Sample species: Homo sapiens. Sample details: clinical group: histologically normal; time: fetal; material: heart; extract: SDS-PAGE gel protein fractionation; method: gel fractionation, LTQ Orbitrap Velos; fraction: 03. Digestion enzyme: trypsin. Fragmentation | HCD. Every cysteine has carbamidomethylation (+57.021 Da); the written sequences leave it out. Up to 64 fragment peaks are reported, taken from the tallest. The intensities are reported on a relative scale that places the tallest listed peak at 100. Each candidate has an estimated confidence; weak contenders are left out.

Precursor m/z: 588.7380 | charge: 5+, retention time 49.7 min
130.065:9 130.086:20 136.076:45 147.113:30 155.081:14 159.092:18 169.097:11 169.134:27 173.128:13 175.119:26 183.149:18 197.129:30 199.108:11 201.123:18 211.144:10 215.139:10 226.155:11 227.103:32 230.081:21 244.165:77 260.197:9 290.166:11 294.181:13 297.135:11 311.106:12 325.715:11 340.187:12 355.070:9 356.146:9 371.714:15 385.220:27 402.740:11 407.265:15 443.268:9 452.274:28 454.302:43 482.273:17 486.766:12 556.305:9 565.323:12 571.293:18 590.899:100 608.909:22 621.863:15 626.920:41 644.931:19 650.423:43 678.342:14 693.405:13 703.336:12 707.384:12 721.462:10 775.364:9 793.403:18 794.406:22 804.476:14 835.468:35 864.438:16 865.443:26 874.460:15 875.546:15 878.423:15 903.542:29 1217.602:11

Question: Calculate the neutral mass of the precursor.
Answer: By the relation M = (m/z − 1.00728) × 5, M is 2938.654 Da.

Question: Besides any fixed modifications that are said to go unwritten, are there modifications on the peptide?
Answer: No modification to report.

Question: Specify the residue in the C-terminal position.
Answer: The residue is lysine (K).

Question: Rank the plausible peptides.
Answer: {"RVEPPPKVPELPEKPAPEEVAPVPIPK": 0.99}

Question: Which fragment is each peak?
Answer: {"147.113": "y1", "244.165": "y2", "454.302": "y4", "650.423": "y6", "325.715": "y6^2", "721.462": "y7", "385.220": "b3", "482.273": "b4", "290.166": "b5^2", "804.476": "b7", "402.740": "b7^2", "903.542": "b8", "452.274": "b8^2", "565.323": "b10^2", "621.863": "b11^2", "707.384": "b19^3", "130.086": "y1-NH3", "226.155": "y2-H2O", "443.268": "b8-H2O^2", "875.546": "a8", "294.181": "int. PVP", "340.187": "int. PEL", "356.146": "int. PEE", "407.265": "int. PVPI"}